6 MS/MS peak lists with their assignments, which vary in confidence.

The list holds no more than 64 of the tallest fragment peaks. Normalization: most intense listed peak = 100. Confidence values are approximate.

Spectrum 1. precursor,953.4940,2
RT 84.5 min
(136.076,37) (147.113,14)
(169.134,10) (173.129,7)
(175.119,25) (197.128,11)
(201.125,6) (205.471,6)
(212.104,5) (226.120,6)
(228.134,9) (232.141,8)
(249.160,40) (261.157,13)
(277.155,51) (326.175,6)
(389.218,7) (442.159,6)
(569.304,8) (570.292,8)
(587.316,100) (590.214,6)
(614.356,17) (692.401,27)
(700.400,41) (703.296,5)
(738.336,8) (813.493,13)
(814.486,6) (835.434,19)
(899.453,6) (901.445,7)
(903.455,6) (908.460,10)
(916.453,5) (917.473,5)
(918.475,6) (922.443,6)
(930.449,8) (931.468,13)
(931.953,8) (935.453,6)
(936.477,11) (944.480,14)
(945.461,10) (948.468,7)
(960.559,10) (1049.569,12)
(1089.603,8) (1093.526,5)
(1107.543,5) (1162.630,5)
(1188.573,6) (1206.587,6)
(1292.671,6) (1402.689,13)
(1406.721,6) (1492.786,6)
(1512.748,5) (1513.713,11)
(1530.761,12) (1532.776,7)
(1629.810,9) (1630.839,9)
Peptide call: YLVQD[-18.0106]TDEFILPTGANK
ID confidence: 30%
Alternative assignments: YLVQDTD[-18.0106]EFILPTGANK (30%); YLVQDT[-18.0106]DEFILPTGANK (25%)
The doubt is over which residue is modified.
Annotated peaks, taking the likeliest candidate:
(136.076,37)[imm(Y)] (147.113,14)[y1]
(169.134,10)[n/a] (173.129,7)[n/a]
(175.119,25)[n/a] (197.128,11)[n/a]
(201.125,6)[n/a] (205.471,6)[n/a]
(212.104,5)[n/a] (226.120,6)[n/a]
(228.134,9)[int(VQ)] (232.141,8)[n/a]
(249.160,40)[a2] (261.157,13)[y2]
(277.155,51)[b2] (326.175,6)[n/a]
(389.218,7)[y4] (442.159,6)[int(QD[-18.0106]TD)]
(569.304,8)[y6-H2O] (570.292,8)[y6-NH3]
(587.316,100)[y6] (590.214,6)[n/a]
(614.356,17)[n/a] (692.401,27)[n/a]
(700.400,41)[y7] (703.296,5)[n/a]
(738.336,8)[n/a] (813.493,13)[y8]
(814.486,6)[n/a] (835.434,19)[n/a]
(899.453,6)[n/a] (901.445,7)[n/a]
(903.455,6)[n/a] (908.460,10)[n/a]
(916.453,5)[n/a] (917.473,5)[n/a]
(918.475,6)[n/a] (922.443,6)[n/a]
(930.449,8)[n/a] (931.468,13)[n/a]
(931.953,8)[n/a] (935.453,6)[n/a]
(936.477,11)[n/a] (944.480,14)[precursor-H2O 2+]
(945.461,10)[n/a] (948.468,7)[n/a]
(960.559,10)[y9] (1049.569,12)[n/a]
(1089.603,8)[y10] (1093.526,5)[n/a]
(1107.543,5)[n/a] (1162.630,5)[n/a]
(1188.573,6)[b10-H2O] (1206.587,6)[b10]
(1292.671,6)[n/a] (1402.689,13)[y13]
(1406.721,6)[n/a] (1492.786,6)[n/a]
(1512.748,5)[y14-H2O] (1513.713,11)[y14-NH3]
(1530.761,12)[y14] (1532.776,7)[n/a]
(1629.810,9)[y15] (1630.839,9)[n/a]

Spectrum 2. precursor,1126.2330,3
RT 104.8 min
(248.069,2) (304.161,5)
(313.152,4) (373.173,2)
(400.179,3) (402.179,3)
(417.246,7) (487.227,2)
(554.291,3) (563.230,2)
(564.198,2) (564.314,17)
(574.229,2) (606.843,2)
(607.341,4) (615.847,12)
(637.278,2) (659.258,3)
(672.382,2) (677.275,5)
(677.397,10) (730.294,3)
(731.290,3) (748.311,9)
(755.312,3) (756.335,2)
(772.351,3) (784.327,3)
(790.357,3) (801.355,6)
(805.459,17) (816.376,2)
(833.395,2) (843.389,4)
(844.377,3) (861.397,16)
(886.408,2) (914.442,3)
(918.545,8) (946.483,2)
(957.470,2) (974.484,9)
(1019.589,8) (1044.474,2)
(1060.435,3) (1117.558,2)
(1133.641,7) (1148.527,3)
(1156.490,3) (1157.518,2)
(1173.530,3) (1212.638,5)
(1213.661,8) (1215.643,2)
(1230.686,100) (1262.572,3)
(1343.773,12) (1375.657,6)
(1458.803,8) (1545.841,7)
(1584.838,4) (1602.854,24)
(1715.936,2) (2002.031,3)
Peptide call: AISC[+57.0215]MGQIIC[+71.0371]NLGDNLGSDLPNTLQIFLER
ID confidence: 90%
PTMs: carbamidomethylation on C4 and propionamide on C10 | Calculated monoisotopic mass: 3375.6625 Da | Bonds covered: 21 of 29 | Order not fixed by the main ion series: A1-M5, G6-Q7, G13-N15, E29-R30
Annotated peaks:
(248.069,2)[int(SC[+57.0215])] (304.161,5)[y2]
(313.152,4)[int(PNT)] (373.173,2)[int(LGSD)]
(400.179,3)[n/a] (402.179,3)[int(IC[+71.0371]N)]
(417.246,7)[y3] (487.227,2)[n/a]
(554.291,3)[int(PNTLQ)] (563.230,2)[b5]
(564.198,2)[n/a] (564.314,17)[y4]
(574.229,2)[n/a] (606.843,2)[y10-H2O 2+]
(607.341,4)[y10-H2O 2+ iso1] (615.847,12)[y10 2+]
(637.278,2)[n/a] (659.258,3)[n/a]
(672.382,2)[y11 2+] (677.275,5)[n/a]
(677.397,10)[y5] (730.294,3)[n/a]
(731.290,3)[b7-NH3] (748.311,9)[b7]
(755.312,3)[n/a] (756.335,2)[n/a]
(772.351,3)[n/a] (784.327,3)[n/a]
(790.357,3)[n/a] (801.355,6)[n/a]
(805.459,17)[y6] (816.376,2)[n/a]
(833.395,2)[n/a] (843.389,4)[b8-H2O]
(844.377,3)[b8-NH3] (861.397,16)[b8]
(886.408,2)[n/a] (914.442,3)[n/a]
(918.545,8)[y7] (946.483,2)[a9]
(957.470,2)[n/a] (974.484,9)[b9]
(1019.589,8)[y8] (1044.474,2)[n/a]
(1060.435,3)[n/a] (1117.558,2)[n/a]
(1133.641,7)[y9] (1148.527,3)[b10]
(1156.490,3)[n/a] (1157.518,2)[n/a]
(1173.530,3)[n/a] (1212.638,5)[n/a]
(1213.661,8)[y10-NH3] (1215.643,2)[n/a]
(1230.686,100)[y10] (1262.572,3)[b11]
(1343.773,12)[y11] (1375.657,6)[b12]
(1458.803,8)[y12] (1545.841,7)[y13]
(1584.838,4)[y14-H2O] (1602.854,24)[y14]
(1715.936,2)[y15] (2002.031,3)[y18]

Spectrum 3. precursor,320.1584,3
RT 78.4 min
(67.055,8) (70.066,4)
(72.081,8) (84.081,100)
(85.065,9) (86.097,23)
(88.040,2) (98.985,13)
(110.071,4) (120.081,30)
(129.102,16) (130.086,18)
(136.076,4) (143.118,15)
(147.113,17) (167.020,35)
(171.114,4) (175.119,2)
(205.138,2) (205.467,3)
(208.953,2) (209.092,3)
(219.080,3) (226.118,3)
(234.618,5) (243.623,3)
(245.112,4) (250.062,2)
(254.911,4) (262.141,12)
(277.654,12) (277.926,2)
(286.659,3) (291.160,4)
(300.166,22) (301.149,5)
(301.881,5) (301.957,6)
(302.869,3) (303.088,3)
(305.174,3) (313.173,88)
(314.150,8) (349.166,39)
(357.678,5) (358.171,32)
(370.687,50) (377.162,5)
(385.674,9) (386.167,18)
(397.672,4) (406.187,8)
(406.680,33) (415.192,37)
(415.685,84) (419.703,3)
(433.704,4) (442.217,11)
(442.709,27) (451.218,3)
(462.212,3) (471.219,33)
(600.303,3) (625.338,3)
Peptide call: no reliable match

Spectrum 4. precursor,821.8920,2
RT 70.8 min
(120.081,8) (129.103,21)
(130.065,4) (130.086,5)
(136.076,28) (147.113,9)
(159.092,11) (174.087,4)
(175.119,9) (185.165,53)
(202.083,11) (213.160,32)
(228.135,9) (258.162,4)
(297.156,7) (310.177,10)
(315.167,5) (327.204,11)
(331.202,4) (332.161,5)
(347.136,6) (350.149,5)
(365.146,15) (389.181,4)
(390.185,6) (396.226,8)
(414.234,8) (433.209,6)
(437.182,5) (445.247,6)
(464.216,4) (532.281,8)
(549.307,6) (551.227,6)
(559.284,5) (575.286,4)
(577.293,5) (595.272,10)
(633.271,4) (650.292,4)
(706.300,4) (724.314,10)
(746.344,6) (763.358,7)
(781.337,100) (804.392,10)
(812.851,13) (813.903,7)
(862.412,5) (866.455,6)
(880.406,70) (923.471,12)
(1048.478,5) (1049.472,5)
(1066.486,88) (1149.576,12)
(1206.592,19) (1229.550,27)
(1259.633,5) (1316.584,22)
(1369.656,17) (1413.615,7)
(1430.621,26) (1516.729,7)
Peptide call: VLNSYWVGED[-18.0106]STYK
ID confidence: 40%
Alternative assignments: VLNSYWVGEDST[-18.0106]YK (30%); VLNSYWVGEDS[-18.0106]TYK (20%)
The doubt is over which residue is modified.
Annotated peaks, taking the likeliest candidate:
(120.081,8)[n/a] (129.103,21)[y1-H2O]
(130.065,4)[n/a] (130.086,5)[y1-NH3]
(136.076,28)[imm(Y)] (147.113,9)[y1]
(159.092,11)[imm(W)] (174.087,4)[int(NS-CO)]
(175.119,9)[n/a] (185.165,53)[a2]
(202.083,11)[int(NS)] (213.160,32)[b2]
(228.135,9)[int(LN)] (258.162,4)[n/a]
(297.156,7)[int(LNS-H2O)] (310.177,10)[y2]
(315.167,5)[int(LNS)] (327.204,11)[b3]
(331.202,4)[n/a] (332.161,5)[n/a]
(347.136,6)[int(NSY-H2O)] (350.149,5)[int(YW)]
(365.146,15)[int(NSY)] (389.181,4)[n/a]
(390.185,6)[n/a] (396.226,8)[b4-H2O]
(414.234,8)[b4] (433.209,6)[n/a]
(437.182,5)[int(SYW)] (445.247,6)[n/a]
(464.216,4)[n/a] (532.281,8)[n/a]
(549.307,6)[a5] (551.227,6)[int(NSYW)]
(559.284,5)[b5-H2O] (575.286,4)[n/a]
(577.293,5)[b5] (595.272,10)[y5]
(633.271,4)[n/a] (650.292,4)[n/a]
(706.300,4)[y6-H2O] (724.314,10)[y6]
(746.344,6)[b6-NH3] (763.358,7)[y13-H2O 2+]
(781.337,100)[y7] (804.392,10)[n/a]
(812.851,13)[n/a] (813.903,7)[n/a]
(862.412,5)[n/a] (866.455,6)[n/a]
(880.406,70)[y8] (923.471,12)[n/a]
(1048.478,5)[y9-H2O] (1049.472,5)[y9-H2O iso1]
(1066.486,88)[y9] (1149.576,12)[n/a]
(1206.592,19)[n/a] (1229.550,27)[y10]
(1259.633,5)[n/a] (1316.584,22)[y11]
(1369.656,17)[n/a] (1413.615,7)[n/a]
(1430.621,26)[y12] (1516.729,7)[n/a]

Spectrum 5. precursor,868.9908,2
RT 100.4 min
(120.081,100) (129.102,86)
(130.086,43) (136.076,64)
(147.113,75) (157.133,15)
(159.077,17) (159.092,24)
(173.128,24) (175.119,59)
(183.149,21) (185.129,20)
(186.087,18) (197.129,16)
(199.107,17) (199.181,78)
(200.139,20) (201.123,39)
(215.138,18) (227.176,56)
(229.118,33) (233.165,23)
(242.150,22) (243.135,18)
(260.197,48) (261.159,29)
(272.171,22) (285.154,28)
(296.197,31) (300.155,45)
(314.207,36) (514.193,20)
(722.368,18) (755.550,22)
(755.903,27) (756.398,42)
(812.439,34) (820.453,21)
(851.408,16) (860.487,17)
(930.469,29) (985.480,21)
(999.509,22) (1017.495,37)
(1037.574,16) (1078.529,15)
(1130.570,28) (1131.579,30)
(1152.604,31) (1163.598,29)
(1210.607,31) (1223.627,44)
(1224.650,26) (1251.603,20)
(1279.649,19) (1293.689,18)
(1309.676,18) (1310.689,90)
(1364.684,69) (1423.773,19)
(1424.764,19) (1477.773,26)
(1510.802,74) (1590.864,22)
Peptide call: ILSISADIETIGEILK and a sodium ion in place of a proton (+21.982 Da), position not fixed by the fragments
ID confidence: 90%
Annotated peaks:
(120.081,100)[n/a] (129.102,86)[y1-H2O]
(130.086,43)[y1-NH3] (136.076,64)[n/a]
(147.113,75)[y1] (157.133,15)[n/a]
(159.077,17)[n/a] (159.092,24)[n/a]
(173.128,24)[n/a] (175.119,59)[n/a]
(183.149,21)[n/a] (185.129,20)[n/a]
(186.087,18)[n/a] (197.129,16)[n/a]
(199.107,17)[n/a] (199.181,78)[a2]
(200.139,20)[n/a] (201.123,39)[n/a]
(215.138,18)[n/a] (227.176,56)[b2]
(229.118,33)[n/a] (233.165,23)[n/a]
(242.150,22)[n/a] (243.135,18)[n/a]
(260.197,48)[y2] (261.159,29)[n/a]
(272.171,22)[n/a] (285.154,28)[n/a]
(296.197,31)[b3-H2O] (300.155,45)[int(ADI)]
(314.207,36)[b3] (514.193,20)[n/a]
(722.368,18)[n/a] (755.550,22)[n/a]
(755.903,27)[y14 2+] (756.398,42)[n/a]
(812.439,34)[y15 2+] (820.453,21)[n/a]
(851.408,16)[n/a] (860.487,17)[precursor-NH3 2+]
(930.469,29)[n/a] (985.480,21)[n/a]
(999.509,22)[n/a] (1017.495,37)[n/a]
(1037.574,16)[y9] (1078.529,15)[n/a]
(1130.570,28)[n/a] (1131.579,30)[n/a]
(1152.604,31)[y10] (1163.598,29)[n/a]
(1210.607,31)[n/a] (1223.627,44)[y11]
(1224.650,26)[n/a] (1251.603,20)[n/a]
(1279.649,19)[n/a] (1293.689,18)[n/a]
(1309.676,18)[n/a] (1310.689,90)[y12]
(1364.684,69)[b13] (1423.773,19)[y13]
(1424.764,19)[y13 iso1] (1477.773,26)[b14]
(1510.802,74)[y14] (1590.864,22)[b15]

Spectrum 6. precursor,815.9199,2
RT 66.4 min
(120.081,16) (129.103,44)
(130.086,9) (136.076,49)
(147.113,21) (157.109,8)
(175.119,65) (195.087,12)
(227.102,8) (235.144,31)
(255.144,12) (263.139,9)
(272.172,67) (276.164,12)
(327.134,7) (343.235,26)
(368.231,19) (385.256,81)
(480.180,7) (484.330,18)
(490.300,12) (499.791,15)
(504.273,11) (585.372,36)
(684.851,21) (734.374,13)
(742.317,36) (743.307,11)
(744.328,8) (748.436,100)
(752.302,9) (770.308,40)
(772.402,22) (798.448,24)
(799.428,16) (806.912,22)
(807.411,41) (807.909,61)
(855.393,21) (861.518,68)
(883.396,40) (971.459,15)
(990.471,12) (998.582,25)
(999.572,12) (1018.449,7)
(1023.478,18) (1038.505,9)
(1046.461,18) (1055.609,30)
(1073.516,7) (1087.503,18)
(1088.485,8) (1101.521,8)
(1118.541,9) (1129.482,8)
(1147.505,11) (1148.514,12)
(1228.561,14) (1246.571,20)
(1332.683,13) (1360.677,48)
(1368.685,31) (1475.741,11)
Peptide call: YVD[-18.0106]SEGHLYTVPIR
ID confidence: 45%
Alternative assignments: YVDSE[-18.0106]GHLYTVPIR (25%); YVDS[-18.0106]EGHLYTVPIR (20%)
The doubt is over which residue is modified.
Annotated peaks, taking the likeliest candidate:
(120.081,16)[n/a] (129.103,44)[n/a]
(130.086,9)[n/a] (136.076,49)[imm(Y)]
(147.113,21)[n/a] (157.109,8)[y1-H2O]
(175.119,65)[y1] (195.087,12)[int(GH)]
(227.102,8)[n/a] (235.144,31)[a2]
(255.144,12)[n/a] (263.139,9)[b2]
(272.172,67)[n/a] (276.164,12)[n/a]
(327.134,7)[n/a] (343.235,26)[n/a]
(368.231,19)[y3-NH3] (385.256,81)[y3]
(480.180,7)[n/a] (484.330,18)[y4]
(490.300,12)[n/a] (499.791,15)[y8 2+]
(504.273,11)[n/a] (585.372,36)[y5]
(684.851,21)[y12 2+] (734.374,13)[n/a]
(742.317,36)[a7] (743.307,11)[n/a]
(744.328,8)[n/a] (748.436,100)[y6]
(752.302,9)[b7-H2O] (770.308,40)[b7]
(772.402,22)[n/a] (798.448,24)[n/a]
(799.428,16)[n/a] (806.912,22)[precursor-H2O 2+]
(807.411,41)[precursor-NH3 2+] (807.909,61)[precursor-NH3 2+ iso1]
(855.393,21)[n/a] (861.518,68)[y7]
(883.396,40)[b8] (971.459,15)[n/a]
(990.471,12)[n/a] (998.582,25)[y8]
(999.572,12)[n/a] (1018.449,7)[n/a]
(1023.478,18)[n/a] (1038.505,9)[n/a]
(1046.461,18)[b9] (1055.609,30)[y9]
(1073.516,7)[n/a] (1087.503,18)[n/a]
(1088.485,8)[n/a] (1101.521,8)[n/a]
(1118.541,9)[n/a] (1129.482,8)[b10-H2O]
(1147.505,11)[b10] (1148.514,12)[b10 iso1]
(1228.561,14)[b11-H2O] (1246.571,20)[b11]
(1332.683,13)[n/a] (1360.677,48)[n/a]
(1368.685,31)[y12] (1475.741,11)[n/a]

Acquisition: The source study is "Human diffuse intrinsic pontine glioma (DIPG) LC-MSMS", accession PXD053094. The sample was prepared from Homo sapiens. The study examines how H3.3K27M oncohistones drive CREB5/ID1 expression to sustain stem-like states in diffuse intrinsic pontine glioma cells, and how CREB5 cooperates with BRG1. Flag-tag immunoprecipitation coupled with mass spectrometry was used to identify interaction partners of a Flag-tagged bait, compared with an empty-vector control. Experimental condition: material: anti-Flag immunoprecipitate from whole-cell lysate; extract: Flag affinity pull-down, SDS-PAGE gel bands. Proteolytic enzyme: trypsin. Data were collected with HCD fragmentation on Q Exactive HF.